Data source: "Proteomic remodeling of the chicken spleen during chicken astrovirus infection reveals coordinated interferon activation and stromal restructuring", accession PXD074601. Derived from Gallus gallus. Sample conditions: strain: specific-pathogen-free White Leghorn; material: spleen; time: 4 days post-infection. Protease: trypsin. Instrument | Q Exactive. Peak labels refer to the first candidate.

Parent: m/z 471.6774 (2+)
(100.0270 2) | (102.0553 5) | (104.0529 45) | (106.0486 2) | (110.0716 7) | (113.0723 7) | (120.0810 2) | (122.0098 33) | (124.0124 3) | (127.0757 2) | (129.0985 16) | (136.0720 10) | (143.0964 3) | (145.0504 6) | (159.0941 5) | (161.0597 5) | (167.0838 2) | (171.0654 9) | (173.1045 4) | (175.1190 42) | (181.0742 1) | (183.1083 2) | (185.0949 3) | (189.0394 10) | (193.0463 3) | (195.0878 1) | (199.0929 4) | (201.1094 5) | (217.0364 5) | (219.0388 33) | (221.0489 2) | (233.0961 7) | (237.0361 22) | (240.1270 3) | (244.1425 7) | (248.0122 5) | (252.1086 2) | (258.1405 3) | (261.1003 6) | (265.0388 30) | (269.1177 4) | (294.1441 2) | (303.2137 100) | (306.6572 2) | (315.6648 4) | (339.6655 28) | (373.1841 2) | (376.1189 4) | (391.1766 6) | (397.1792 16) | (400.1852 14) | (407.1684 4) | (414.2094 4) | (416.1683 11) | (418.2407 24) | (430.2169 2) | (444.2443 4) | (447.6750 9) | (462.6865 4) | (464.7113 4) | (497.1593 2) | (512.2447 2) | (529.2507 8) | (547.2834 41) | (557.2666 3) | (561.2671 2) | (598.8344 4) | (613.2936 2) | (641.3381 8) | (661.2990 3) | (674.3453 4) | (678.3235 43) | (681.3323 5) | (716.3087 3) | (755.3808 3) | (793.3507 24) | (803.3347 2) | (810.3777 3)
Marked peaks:
102.0553: immonium E
104.0529: immonium M
122.0098: a1
175.1190: y1
237.0361: a2
303.2137: y2
339.6655: y5++
376.1189: int(DME)
397.1792: y6++
418.2407: y3
547.2834: y4
661.2990: y5-NH3
678.3235: y5
793.3507: y6
ID: C[+45.9877]DMEDKR (99%)
Elemental formula: C34H59N11O14S3
Error: -0.3 ppm
Order not fixed by the main ion series: none